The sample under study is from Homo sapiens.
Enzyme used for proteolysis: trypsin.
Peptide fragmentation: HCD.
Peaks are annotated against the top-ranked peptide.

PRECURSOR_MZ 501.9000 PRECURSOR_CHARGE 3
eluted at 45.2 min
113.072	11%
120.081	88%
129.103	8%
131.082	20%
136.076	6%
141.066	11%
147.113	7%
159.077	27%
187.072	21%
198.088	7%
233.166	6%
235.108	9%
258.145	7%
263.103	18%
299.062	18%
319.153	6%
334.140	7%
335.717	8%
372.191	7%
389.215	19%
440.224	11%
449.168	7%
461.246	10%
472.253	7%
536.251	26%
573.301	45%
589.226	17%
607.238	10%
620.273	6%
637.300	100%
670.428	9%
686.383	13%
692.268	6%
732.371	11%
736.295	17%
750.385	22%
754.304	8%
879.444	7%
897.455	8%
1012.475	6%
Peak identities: y1 147.113, y3 389.215, y4 536.251, y5 637.300, y5 2+ 319.153, y6 750.385, y7 897.455, y8 1012.475, b2 159.077, b6 607.238, b7 754.304, y1-H2O 129.103, y2-NH3 258.145, y3-NH3 372.191, y4-CH4SO 472.253, y5-CH4SO 573.301, y5-NH3 620.273, y6-CH4SO 686.383, y6-H2O 732.371, y7-H2O 879.444, y7-H2O 2+ 440.224, b2-H2O 141.066, b3-H2O 198.088, b6-H2O 589.226, b7-H2O 736.295, a2 131.082, internal-GE 187.072, internal-FD-CO 235.108, internal-FD 263.103, internal-GEF 334.140, internal-GEFD 449.168, imm F 120.081
Candidate: GTGEFDFLTM[+15.9949]NQK
Estimated probability: 99%
Mods: oxidation on M10
Chemical formula: C65H98N16O23S
Precursor mass error: +4.7 ppm
Explained intensity: 89%
Bonds covered: 8 of 12